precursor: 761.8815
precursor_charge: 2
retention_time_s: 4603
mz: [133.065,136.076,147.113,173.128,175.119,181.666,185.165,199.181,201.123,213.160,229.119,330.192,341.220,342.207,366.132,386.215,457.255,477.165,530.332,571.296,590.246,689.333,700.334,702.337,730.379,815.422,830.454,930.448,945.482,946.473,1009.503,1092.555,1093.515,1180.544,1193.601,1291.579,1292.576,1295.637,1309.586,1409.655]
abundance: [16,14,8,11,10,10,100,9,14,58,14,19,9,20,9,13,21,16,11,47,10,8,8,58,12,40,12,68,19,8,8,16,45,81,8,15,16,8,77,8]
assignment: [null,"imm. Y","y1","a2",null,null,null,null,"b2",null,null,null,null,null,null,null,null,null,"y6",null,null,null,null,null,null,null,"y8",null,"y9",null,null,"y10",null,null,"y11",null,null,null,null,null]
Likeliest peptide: VTETFDYHAAGAIK (good, 90%)
Precursor mass error: +1.4 ppm
Backbone bonds with an ion: 7 of 13
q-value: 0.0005
Protein match: Uncharacterized protein Rv0088 (Rv0088, P9WM73)
Position in protein: 176-189
Protein's organism: Mycobacterium tuberculosis
Probable co-eluting peptide: IVESYDLMNAGGPR [z=2] - y1 (175.119); b2 (213.160); y4 (386.215); y5 (457.255); y6 (571.296); y7 (702.337); y8 (815.422); y9 (930.448); y10 (1093.515); y11 (1180.544); y12 (1309.586)

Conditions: The sample derives from Mycobacterium tuberculosis H37Rv. The digesting enzyme was trypsin. Acquisition instrument: Orbitrap Eclipse.